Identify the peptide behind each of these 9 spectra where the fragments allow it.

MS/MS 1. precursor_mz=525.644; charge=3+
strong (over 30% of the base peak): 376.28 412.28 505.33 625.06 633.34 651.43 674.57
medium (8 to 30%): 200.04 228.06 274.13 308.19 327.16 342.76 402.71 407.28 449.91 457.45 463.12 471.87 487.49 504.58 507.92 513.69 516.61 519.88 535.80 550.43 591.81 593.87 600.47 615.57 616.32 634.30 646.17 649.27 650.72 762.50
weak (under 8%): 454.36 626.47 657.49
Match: NLVK[+229.1629]EEQEK[+229.1629], 99%
Annotated peaks:
m/z 625.06: y6++
m/z 674.57: y7++
m/z 633.34: y3+
m/z 376.28: y1+
m/z 505.33: y2+
m/z 471.87: b6++
m/z 327.16: b3+
m/z 200.04: a2+
m/z 600.47: b8++
m/z 519.88: prec-H2O+++
m/z 228.06: b2+
m/z 535.80: b7++
m/z 342.76: b4++
m/z 634.30: y3+ isotope
m/z 762.50: y4+
m/z 407.28: b5++

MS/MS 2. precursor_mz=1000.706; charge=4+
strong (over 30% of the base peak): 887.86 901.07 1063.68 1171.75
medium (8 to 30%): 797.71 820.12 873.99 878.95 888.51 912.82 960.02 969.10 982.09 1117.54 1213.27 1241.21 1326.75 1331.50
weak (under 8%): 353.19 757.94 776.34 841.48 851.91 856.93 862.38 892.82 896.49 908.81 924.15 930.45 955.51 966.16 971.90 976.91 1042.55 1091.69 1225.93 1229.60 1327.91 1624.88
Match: [+229.1629]-MALSDEPAAGGPEEEAEDETLAFGAALEAFGESAETR isolated at M+2, 60%; [+229.1629]-SGSGSASGSGGGGDLGFLHLDC[+57.0215]APSNSDFFLNGGYSYR, 15%
Annotated peaks, taking the likeliest candidate:
m/z 1326.75: b12+
m/z 1213.27: b22-H2O++
m/z 1229.60: b11+
m/z 1327.91: b12+ isotope
m/z 955.51: b7-H2O+
m/z 896.49: y8+

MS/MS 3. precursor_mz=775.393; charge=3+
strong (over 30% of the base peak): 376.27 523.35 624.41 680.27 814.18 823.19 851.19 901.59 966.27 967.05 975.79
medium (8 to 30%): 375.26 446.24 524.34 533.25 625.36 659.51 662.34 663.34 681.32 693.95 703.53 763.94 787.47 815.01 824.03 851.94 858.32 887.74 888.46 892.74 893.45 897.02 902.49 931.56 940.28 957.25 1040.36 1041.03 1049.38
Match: NLFASFPTEESSINYTFK[+229.1629], 99%
Annotated peaks:
m/z 823.19: y12++
m/z 523.35: y2+
m/z 901.59: y5+ or b16++
m/z 851.19: b15++
m/z 624.41: y3+
m/z 376.27: y1+
m/z 975.79: y15++
m/z 680.27: b6+
m/z 1049.38: y16++
m/z 940.28: y14++
m/z 625.36: y3+ isotope
m/z 524.34: y2+ isotope
m/z 662.34: b6-H2O+
m/z 375.26: b3+
m/z 703.53: b13-H2O++
m/z 787.47: y4+
m/z 681.32: b6+ isotope
m/z 533.25: b5+
m/z 446.24: b4+
m/z 659.51: y9++

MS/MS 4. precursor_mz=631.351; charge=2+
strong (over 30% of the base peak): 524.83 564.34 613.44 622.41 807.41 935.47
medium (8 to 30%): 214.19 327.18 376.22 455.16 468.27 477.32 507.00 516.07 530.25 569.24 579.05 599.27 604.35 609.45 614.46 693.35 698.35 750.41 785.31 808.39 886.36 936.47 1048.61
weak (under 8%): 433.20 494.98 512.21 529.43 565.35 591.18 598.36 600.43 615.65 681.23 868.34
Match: NVLQGGESTK[+229.1629], 99%
Annotated peaks:
m/z 524.83: y8++
m/z 807.41: y6+
m/z 935.47: y7+
m/z 622.41: prec-H2O++
m/z 564.34: y3+
m/z 376.22: y1+
m/z 327.18: b3+
m/z 477.32: y2+
m/z 750.41: y5+
m/z 808.39: y6+ isotope
m/z 698.35: b7+
m/z 693.35: y4+
m/z 1048.61: y8+
m/z 455.16: b4+
m/z 468.27: y7++
m/z 886.36: b9+
m/z 214.19: b2+
m/z 936.47: y7+ isotope
m/z 569.24: b6+
m/z 785.31: b8+
m/z 512.21: b5+
m/z 681.23: b7-NH3+
m/z 868.34: b9-H2O+

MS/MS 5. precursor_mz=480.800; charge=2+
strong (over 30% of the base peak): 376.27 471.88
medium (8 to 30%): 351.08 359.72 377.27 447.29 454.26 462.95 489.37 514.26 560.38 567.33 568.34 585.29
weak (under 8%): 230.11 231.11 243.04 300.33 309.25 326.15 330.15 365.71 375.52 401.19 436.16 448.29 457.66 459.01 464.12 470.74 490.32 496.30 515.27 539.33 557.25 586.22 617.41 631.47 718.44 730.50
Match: TEVALAK[+229.1629], 98%
Annotated peaks:
m/z 376.27: y1+
m/z 471.88: prec-H2O++
m/z 447.29: y2+
m/z 585.29: b6+
m/z 567.33: b6-H2O+
m/z 514.26: b5+
m/z 560.38: y3+
m/z 377.27: y1+ isotope
m/z 568.34: b6-H2O+ isotope
m/z 631.47: y4+
m/z 401.19: b4+
m/z 496.30: b5-H2O+
m/z 365.71: y5++
m/z 586.22: b6+ isotope
m/z 231.11: b2+
m/z 448.29: y2+ isotope
m/z 730.50: y5+
m/z 330.15: b3+
m/z 515.27: b5+ isotope

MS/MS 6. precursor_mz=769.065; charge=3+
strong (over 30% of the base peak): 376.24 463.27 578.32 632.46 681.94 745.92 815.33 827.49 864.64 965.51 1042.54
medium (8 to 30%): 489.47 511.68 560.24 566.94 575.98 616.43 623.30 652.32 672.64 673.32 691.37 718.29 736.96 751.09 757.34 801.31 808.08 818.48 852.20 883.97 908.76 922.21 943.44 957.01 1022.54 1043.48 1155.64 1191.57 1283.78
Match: YIDFLYQVLQSDELDSK[+229.1629], 99%
Annotated peaks:
m/z 632.46: y9++
m/z 578.32: y3+
m/z 1042.54: b8+
m/z 965.51: b16++
m/z 463.27: y2+
m/z 827.49: y12++
m/z 815.33: b6+
m/z 745.92: y11++
m/z 376.24: y1+
m/z 864.64: b14++
m/z 681.94: y10++
m/z 575.98: y8++
m/z 652.32: b5+
m/z 808.08: b13++
m/z 691.37: y4+
m/z 943.44: b7+
m/z 818.48: y12-H2O++
m/z 511.68: y7++
m/z 1155.64: b9+
m/z 1283.78: b10+
m/z 1043.48: b8+ isotope
m/z 623.30: y9-H2O++
m/z 736.96: y11-H2O++
m/z 566.94: y8-H2O++
m/z 883.97: y13++
m/z 922.21: b15++
m/z 1022.54: y7+
m/z 560.24: y3-H2O+

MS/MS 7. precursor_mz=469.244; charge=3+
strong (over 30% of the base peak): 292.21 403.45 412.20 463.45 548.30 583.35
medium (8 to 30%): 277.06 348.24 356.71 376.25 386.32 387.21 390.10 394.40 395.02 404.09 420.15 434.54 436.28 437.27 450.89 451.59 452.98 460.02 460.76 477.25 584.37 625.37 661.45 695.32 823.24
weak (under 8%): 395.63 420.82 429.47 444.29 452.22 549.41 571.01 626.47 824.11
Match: AQHDDQQPVVLR, 99%
Annotated peaks:
m/z 412.20: b7++
m/z 583.35: y5+
m/z 292.21: y5++
m/z 463.45: prec-H2O+++
m/z 460.76: b8++
m/z 356.71: y6++
m/z 823.24: b7+
m/z 584.37: y5+ isotope
m/z 387.21: y3+
m/z 348.24: b6++
m/z 695.32: b6+
m/z 420.15: y7++
m/z 452.22: b4+
m/z 824.11: b7+ isotope

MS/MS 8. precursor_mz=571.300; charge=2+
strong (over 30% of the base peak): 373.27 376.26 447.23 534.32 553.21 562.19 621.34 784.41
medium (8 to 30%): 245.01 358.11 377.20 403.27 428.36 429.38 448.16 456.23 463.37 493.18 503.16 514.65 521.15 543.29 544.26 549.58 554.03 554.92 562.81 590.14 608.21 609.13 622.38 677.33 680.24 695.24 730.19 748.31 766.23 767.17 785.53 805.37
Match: EDIYSSAK[+229.1629], 99%
Annotated peaks:
m/z 376.26: y1+
m/z 534.32: y3+
m/z 621.34: y4+
m/z 447.23: y2+
m/z 784.41: y5+
m/z 562.19: prec-H2O++
m/z 521.15: b4+
m/z 748.31: b7-H2O+
m/z 358.11: b3+
m/z 766.23: b7+
m/z 503.16: b4-H2O+
m/z 608.21: b5+
m/z 590.14: b5-H2O+
m/z 695.24: b6+
m/z 677.33: b6-H2O+
m/z 245.01: b2+
m/z 448.16: y2+ isotope
m/z 785.53: y5+ isotope
m/z 622.38: y4+ isotope
m/z 377.20: y1+ isotope
m/z 493.18: a4+
m/z 767.17: b7+ isotope

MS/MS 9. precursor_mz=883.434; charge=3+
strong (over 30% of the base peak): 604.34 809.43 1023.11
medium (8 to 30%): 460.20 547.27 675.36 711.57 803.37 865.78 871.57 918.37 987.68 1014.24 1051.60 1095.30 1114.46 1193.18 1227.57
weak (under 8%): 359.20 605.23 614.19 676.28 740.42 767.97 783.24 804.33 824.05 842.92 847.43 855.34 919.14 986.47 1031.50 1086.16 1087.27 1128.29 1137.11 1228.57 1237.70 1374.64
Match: [+229.1629]-AFEYN[+0.9840]MQIFNELDQAGSTLAR, 95%
Annotated peaks:
m/z 1023.11: b15++
m/z 604.34: y6+
m/z 809.43: b11++
m/z 1193.18: b19-H2O++
m/z 1051.60: b16++
m/z 1227.57: b8+
m/z 675.36: y7+
m/z 865.78: b12++
m/z 1114.46: b7+
m/z 547.27: y5+
m/z 1095.30: b17++
m/z 460.20: y4+
m/z 987.68: b14++
m/z 803.37: y8+
m/z 918.37: y9+
m/z 711.57: y13++
m/z 986.47: b6+
m/z 1031.50: y10+
m/z 804.33: y8+ isotope
m/z 1237.70: b20++
m/z 1374.64: b9+
m/z 676.28: y7+ isotope
m/z 740.42: b4+
m/z 1086.16: b17-H2O++
m/z 605.23: y6+ isotope
m/z 359.20: y3+
m/z 767.97: y14++
m/z 855.34: b5+

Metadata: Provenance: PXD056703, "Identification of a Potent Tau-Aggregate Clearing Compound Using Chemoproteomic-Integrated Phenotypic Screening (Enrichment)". Sampled organism(s): Homo sapiens. Live SH-SY5Y cells treated with probe (5 µM) ± competitor (25 µM) 30 min; lysis, CuAAC click to biotin-azide, MeOH/CHCl3 precipitation, reduction/alkylation, streptavidin enrichment, on-bead trypsin digestion, TMT labelling, fractionation; Orbitrap Fusion Lumos. The sample: strain: SH-SY5Y; material: cell lysate; extract: streptavidin enrichment of probe-labelled proteins. Enzyme used for proteolysis: trypsin. Measured on Orbitrap Fusion Lumos (CID). MS2 resolution: low (0.5 m/z tolerance).